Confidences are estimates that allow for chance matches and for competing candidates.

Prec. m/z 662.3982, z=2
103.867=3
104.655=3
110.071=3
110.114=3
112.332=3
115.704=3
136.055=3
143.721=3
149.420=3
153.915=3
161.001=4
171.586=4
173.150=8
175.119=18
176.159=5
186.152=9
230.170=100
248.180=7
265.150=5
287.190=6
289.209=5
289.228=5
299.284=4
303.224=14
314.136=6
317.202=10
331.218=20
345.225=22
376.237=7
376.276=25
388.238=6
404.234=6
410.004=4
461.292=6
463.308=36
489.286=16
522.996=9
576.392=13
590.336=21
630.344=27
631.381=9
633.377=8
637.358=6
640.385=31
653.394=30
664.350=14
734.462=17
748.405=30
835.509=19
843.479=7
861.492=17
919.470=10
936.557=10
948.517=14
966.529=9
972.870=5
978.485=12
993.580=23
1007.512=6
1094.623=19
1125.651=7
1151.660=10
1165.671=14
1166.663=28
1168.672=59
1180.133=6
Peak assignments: 376.276 y1 +K(+229.16), 463.308 y2 +S, 576.392 y3 +L, 734.462 y5 +AS, 835.509 y6 +T, 936.557 y7 +T, 993.580 y8 +G, 331.218 b1 +(+229.16)-T, 388.238 b2 +G, 489.286 b3 +T, 590.336 b4 +T, 748.405 b6 +AS, 861.492 b7 +L, 948.517 b8 +S, 843.479 b7-H2O, 303.224 a1, 461.292 a3, 653.394 prec-H2O²⁺, 230.170 intact tag
Ranking:
1) (+229.16)-TGTTASLSK(+229.16) - 0.99
Modifications: a TMT 6/10/11-plex tag on the N-terminus and a TMT 6/10/11-plex tag on K9
Formula: C51[13C]8H104N12[15N]2O19
Calculated mass: 1322.7811 Da
Mass error: +0.5 ppm
Explained intensity: 48%
Backbone bonds with an ion: 7 of 8
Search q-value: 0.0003
Observed mass: 1322.782 Da
Residues whose order the peaks leave open: A5-S6

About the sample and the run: Source organism: Canis lupus familiaris. APEX2 biotin-phenol labelling, SP3 digestion with trypsin, TMT10plex labelling, high-pH fractionation into 6 fractions, nanoLC on Orbitrap Fusion Lumos, data-dependent acquisition. Conditions of this sample: strain: MDCK-II. Digestion: trypsin. Instrument used: Orbitrap Fusion Lumos.